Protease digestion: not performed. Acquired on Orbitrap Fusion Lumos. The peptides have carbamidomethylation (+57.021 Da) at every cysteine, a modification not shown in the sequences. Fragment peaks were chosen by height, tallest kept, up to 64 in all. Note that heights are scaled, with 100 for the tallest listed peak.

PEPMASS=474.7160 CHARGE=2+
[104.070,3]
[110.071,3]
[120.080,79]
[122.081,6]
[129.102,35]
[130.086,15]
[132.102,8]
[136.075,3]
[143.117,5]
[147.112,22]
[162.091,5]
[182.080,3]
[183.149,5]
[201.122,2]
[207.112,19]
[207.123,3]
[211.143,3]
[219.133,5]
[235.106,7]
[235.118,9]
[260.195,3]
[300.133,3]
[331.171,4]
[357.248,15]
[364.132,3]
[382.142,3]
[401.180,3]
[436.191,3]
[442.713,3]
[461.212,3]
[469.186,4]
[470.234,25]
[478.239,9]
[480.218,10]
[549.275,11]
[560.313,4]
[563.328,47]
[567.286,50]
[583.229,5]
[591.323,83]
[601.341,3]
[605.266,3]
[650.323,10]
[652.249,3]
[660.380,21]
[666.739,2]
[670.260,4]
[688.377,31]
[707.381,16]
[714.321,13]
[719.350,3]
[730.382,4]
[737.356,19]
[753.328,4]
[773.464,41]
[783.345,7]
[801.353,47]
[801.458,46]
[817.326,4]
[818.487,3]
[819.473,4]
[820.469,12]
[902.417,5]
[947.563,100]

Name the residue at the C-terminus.
Leucine or isoleucine (L/I)

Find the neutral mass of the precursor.
947.417 Da, which is the difference m/z − 1.00728 multiplied by 2.

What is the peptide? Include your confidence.
FSM(ox)PHGGSL
Probability correct: 0.99

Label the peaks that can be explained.
- imm F, 120.080
- y6, 567.286
- y8, 801.353
- y5, 470.234
- y8-64, 737.356
- a2, 207.112
- y7, 714.321
- y6-18, 549.275
- y7-64, 650.323
- y1, 132.102
- y8-18, 783.345
- b2, 235.106
- y2, 219.133
- b8, 817.326
- SM(ox)PH internal, 469.186
- b8-64, 753.328
- b3-18, 364.132
- y8(2+), 401.180
- imm H, 110.071
- PHGGS internal, 436.191
- prec-64(2+), 442.713
- b3, 382.142
- y2-18, 201.122

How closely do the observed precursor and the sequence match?
By calculation the m/z is 474.7158, which means an error of +0.4 ppm.